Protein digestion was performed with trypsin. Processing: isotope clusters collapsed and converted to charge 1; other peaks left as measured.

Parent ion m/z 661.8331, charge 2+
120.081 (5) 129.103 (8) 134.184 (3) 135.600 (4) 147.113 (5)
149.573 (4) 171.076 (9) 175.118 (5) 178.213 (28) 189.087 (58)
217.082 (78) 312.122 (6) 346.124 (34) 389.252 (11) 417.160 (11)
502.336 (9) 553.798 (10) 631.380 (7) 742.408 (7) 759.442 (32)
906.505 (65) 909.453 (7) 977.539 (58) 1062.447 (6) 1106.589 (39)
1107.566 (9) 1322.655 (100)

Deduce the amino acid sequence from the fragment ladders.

At charge 2+, a precursor m/z of 661.8331 gives a neutral mass of 1321.652 Da.

From a start of water plus a proton (19.018), the y ions read from the C-terminal end:
y1 147.113: +128.095 = K
y3 389.252: +242.139 = maybe E + L/I, or K + N; order not shown
y4 502.336: +113.084 = L/I
y5 631.380: +129.044 = E
y6 759.442: +128.062 = Q
y7 906.505: +147.063 = F
y8 977.539: +71.034 = A
y9 1106.589: +129.050 = E
Beyond the last y ion, up to the whole peptide (MH+): 216.07 = maybe D + T, or E + S; order not shown

From a start of one proton (1.007), the b ions read from the N-terminal end:
b2 217.082: +216.075 = maybe D + T, or E + S; order not shown
b3 346.124: +129.042 = E
b4 417.160: +71.036 = A

So far the sequence reads [216.075 Da]EAFQEL[242.139 Da]K, with masses in place of the unread parts. L is written for L/I.

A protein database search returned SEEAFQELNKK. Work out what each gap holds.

The gap of 216.075 is SE, calculated 216.075.
The gap of 242.139 is NK, calculated 242.138.
Calculated mass 1321.651 Da; observed 1321.652 Da.

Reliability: high, 99%
Peak assignments: 1322.66 p; 217.08 b2; 906.51 y7; 977.54 y8; 189.09 a2; 1106.59 y9; 346.12 b3; 759.44 y6; 417.16 b4; 389.25 y3; 553.80 y9++; 502.34 y4; 129.10 y1-H2O; 742.41 y6-NH3; 631.38 y5; 147.11 y1; 120.08 F immonium